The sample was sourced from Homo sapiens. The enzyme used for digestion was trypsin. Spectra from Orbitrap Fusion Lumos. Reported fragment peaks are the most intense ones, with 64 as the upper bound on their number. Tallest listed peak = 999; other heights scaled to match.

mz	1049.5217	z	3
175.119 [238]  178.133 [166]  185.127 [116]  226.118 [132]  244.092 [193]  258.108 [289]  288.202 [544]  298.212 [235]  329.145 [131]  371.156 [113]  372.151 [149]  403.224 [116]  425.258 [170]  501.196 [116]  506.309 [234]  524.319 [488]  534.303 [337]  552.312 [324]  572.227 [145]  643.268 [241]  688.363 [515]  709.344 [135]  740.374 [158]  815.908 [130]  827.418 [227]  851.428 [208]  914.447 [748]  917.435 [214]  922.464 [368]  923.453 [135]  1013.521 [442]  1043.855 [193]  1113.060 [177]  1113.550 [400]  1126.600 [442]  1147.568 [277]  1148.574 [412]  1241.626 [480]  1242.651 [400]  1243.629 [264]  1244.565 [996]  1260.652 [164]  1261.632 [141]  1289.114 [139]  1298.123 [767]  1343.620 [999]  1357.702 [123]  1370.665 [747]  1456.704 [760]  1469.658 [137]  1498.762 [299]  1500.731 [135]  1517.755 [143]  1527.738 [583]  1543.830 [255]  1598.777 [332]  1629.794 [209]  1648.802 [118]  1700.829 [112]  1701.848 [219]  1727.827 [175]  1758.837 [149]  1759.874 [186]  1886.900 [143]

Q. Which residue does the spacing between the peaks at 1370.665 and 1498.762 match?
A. gap=128.097; residue=lysine (K); residue mass=128.095

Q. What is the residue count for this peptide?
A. Its length is 27 residues.

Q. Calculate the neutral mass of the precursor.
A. 3145.543 Da. Working: subtract the proton mass 1.00728 from the m/z, then multiply by 3.

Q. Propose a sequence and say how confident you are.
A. LTLSHPSDAPQIQEMKEDLVSSWEHIR, probability 0.99

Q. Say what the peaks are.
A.
175.119,y1
288.202,y2
425.258,y3
740.374,y5
827.418,y6
914.447,y7
1013.521,y8
1126.600,y9
1241.626,y10
1370.665,y11
1498.762,y12
1629.794,y13
1758.837,y14
1886.900,y15
1113.060,y18^2+
1148.574,y19^2+
1298.123,y22^2+
552.312,b5
851.428,b8
922.464,b9
1147.568,b11
1260.652,b12
1517.755,b14
1648.802,b15
1289.114,y22-18^2+
534.303,b5-18
1242.651,b12-18
1243.629,b12-17
1500.731,b14-17
815.908,b15-18^2+
1759.874,b16-17
524.319,a5
1043.855,p-17^3+
226.118,internal PQ
258.108,internal QE
371.156,internal PSDA

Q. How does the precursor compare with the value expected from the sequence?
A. Taking 1049.5240 as the calculated m/z, the error equals -2.2 ppm.

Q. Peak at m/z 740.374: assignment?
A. That's y5 at m/z 740.374, in other words the last 5 residues (WEHIR), charge 1+.

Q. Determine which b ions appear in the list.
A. b5, b8, b9, b11, b12, b14 and b15.

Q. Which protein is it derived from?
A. Spectrin alpha chain, erythrocytic 1 (SPTA1, P02549), residues 330 to 356.